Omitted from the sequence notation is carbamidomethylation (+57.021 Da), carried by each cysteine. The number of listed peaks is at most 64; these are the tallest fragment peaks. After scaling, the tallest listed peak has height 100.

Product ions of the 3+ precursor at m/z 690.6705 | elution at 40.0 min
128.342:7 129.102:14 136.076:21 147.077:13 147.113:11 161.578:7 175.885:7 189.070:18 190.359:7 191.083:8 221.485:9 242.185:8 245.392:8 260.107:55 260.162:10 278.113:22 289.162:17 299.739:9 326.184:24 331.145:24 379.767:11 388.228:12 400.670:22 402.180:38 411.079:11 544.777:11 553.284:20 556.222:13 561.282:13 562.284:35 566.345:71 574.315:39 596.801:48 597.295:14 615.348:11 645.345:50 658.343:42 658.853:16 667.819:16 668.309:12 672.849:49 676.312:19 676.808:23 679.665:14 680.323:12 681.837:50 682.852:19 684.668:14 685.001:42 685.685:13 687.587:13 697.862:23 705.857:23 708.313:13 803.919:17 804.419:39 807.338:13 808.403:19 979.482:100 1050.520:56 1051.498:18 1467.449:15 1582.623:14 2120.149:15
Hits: {"[+42.0106]-QDYLKGMAAAGNYAWVNR": "98%"}
Protein match: RNA-splicing ligase RtcB homolog (RTCB, Q9Y3I0)
Location: 304-321
Measured neutral mass: 2068.990 Da
Explained peaks: 136.076 [imm(Y)] | 260.107 [internal GMA] | 289.162 [y2] | 331.145 [internal GMAA] | 561.282 [y10^2] | 574.315 [y4] | 596.801 [y11^2] | 645.345 [y5] | 684.668 [precursor-H2O^3] | 685.001 [precursor-NH3^3] | 979.482 [y8] | 1050.520 [y9]

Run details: Species sampled: Homo sapiens. For these spectra the fragmentation method was HCD.